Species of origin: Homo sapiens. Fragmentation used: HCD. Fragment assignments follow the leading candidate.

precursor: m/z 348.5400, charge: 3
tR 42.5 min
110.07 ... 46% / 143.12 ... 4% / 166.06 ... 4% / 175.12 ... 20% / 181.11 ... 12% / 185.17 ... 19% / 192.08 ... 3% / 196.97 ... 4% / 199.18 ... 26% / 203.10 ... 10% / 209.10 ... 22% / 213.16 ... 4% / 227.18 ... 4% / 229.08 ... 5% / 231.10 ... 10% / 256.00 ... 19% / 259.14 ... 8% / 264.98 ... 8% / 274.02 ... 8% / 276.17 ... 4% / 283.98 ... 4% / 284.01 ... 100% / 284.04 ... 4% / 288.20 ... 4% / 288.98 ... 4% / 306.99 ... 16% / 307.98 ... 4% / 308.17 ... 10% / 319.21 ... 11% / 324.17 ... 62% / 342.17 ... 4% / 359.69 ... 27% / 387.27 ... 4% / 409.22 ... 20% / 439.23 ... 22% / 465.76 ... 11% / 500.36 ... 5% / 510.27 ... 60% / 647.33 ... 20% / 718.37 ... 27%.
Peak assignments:
110.07	immonium H
175.12	y1
181.11	internal AH-CO
185.17	internal LV-CO
199.18	a2
209.10	internal AH
213.16	internal LV
227.18	b2
259.14	y2-NH3
276.17	y2
308.17	internal VAH
324.17	y5^2
359.69	y6^2
409.22	y7^2
439.23	y3
465.76	y8^2
510.27	y4
647.33	y5
718.37	y6
Leading candidate: LLVAHAYTR, probability 0.99
Monoisotopic mass: 1042.5924 Da
Precursor mass error: +5.6 ppm
Explained intensity: 65%
Bond coverage: 8 of 8
Observed mass: 1042.598 Da
Residues whose order the peaks leave open: none